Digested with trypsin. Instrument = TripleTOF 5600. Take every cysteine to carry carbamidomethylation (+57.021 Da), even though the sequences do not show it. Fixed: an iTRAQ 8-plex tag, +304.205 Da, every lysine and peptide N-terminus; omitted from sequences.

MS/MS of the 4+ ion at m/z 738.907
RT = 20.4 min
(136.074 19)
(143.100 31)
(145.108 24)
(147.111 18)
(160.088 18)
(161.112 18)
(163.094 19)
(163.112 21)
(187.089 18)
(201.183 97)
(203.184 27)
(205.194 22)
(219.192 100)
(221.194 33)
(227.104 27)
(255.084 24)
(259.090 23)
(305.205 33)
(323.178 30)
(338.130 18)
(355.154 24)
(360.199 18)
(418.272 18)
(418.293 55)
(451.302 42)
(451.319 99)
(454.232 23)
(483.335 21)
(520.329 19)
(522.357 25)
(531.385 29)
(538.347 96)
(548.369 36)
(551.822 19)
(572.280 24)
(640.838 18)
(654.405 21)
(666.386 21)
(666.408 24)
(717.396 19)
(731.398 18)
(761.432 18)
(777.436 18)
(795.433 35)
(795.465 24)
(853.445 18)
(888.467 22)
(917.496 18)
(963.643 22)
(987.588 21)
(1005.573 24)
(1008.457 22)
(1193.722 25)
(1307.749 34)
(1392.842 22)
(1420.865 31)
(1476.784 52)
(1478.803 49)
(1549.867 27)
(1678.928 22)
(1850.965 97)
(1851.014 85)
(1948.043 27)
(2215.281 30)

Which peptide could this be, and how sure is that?
LIKDDNLEEDGPPLEQSK
Assignment confidence: almost certain

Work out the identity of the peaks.
418.293: b1
451.319: y1
520.329: y2-H2O
531.385: b2
538.347: y2
551.822: y7++
654.405: b6++
666.408: y3
777.436: y4-H2O
795.465: y4
917.496: b11-NH3++
987.588: y6-H2O
1005.573: y6
1193.722: b5
1420.865: b7
1678.928: b9
1851.014: b11
1948.043: b12

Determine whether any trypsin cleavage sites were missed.
It contains 1, located after K3.